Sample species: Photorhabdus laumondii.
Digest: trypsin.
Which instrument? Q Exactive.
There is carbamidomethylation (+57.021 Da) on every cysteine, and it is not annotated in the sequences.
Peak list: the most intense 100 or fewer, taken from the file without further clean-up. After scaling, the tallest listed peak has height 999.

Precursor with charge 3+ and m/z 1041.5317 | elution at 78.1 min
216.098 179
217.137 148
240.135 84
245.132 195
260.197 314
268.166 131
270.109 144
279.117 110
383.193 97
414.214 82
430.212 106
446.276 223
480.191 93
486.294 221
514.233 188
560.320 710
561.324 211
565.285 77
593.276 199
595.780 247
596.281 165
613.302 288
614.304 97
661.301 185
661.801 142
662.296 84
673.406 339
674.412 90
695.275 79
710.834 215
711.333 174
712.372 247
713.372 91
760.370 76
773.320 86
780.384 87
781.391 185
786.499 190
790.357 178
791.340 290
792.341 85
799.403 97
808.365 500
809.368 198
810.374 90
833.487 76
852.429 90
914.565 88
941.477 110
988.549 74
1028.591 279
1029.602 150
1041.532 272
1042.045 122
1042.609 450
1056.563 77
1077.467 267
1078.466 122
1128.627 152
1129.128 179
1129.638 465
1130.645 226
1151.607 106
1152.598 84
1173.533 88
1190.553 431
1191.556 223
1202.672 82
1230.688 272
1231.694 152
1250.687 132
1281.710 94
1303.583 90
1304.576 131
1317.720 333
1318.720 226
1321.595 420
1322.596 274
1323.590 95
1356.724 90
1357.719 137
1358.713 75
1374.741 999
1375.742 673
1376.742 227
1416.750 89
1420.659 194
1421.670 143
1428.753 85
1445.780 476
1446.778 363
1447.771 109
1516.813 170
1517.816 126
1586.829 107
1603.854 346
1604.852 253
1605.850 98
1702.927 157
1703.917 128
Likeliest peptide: IMANYSQPGDLMVVSAAGSTTNQLINWLK 0.99
Modifications: none
Chemical formula: C137H220N36O43S2
Calculated monoisotopic mass: 3121.5576 Da
Precursor mass error: +5.0 ppm
Protein: Bifunctional aspartokinase/homoserine dehydrogenase (GPY51_06790, A0A6L9JL11)
Position in protein: 35-63
Species: Photorhabdus laumondii
Precursor neutral mass: 3121.573 Da
Fragment annotation: 216.10 -> internal-SQ, 217.14 -> a2, 245.13 -> b2, 260.20 -> y2, 270.11 -> internal-PGD, 383.19 -> internal-PGDL, 414.21 -> internal-INW, 430.21 -> b4, 446.28 -> y3, 480.19 -> internal-MANY, 514.23 -> internal-PGDLM, 560.32 -> y4, 561.32 -> y4 M+1, 565.29 -> a5, 593.28 -> b5, 613.30 -> internal-PGDLMV, 614.30 -> internal-PGDLMV M+1, 673.41 -> y5, 674.41 -> y5 M+1, 790.36 -> b7-H2O, 791.34 -> b7-NH3, 792.34 -> b7-NH3 M+1, 808.37 -> b7, 809.37 -> b7 M+1, 810.37 -> b7 M+2, 1028.59 -> y8, 1029.60 -> y8 M+1, 1041.53 -> precursor^3+, 1077.47 -> b10, 1078.47 -> b10 M+1, 1129.64 -> y9, 1130.65 -> y9 M+1, 1173.53 -> b11-NH3, 1190.55 -> b11, 1191.56 -> b11 M+1, 1230.69 -> y10, 1231.69 -> y10 M+1, 1303.58 -> b12-H2O, 1304.58 -> b12-NH3, 1317.72 -> y11, 1318.72 -> y11 M+1, 1321.60 -> b12, 1322.60 -> b12 M+1, 1323.59 -> b12 M+2, 1356.72 -> y12-H2O, 1357.72 -> y12-NH3, 1358.71 -> y12-NH3 M+1, 1374.74 -> y12, 1375.74 -> y12 M+1, 1376.74 -> y12 M+2, 1420.66 -> b13, 1421.67 -> b13 M+1, 1428.75 -> y13-NH3, 1445.78 -> y13, 1446.78 -> y13 M+1, 1447.77 -> y13 M+2, 1516.81 -> y14, 1517.82 -> y14 M+1, 1586.83 -> y15-NH3, 1603.85 -> y15, 1604.85 -> y15 M+1, 1605.85 -> y15 M+2, 1702.93 -> y16, 1703.92 -> y16 M+1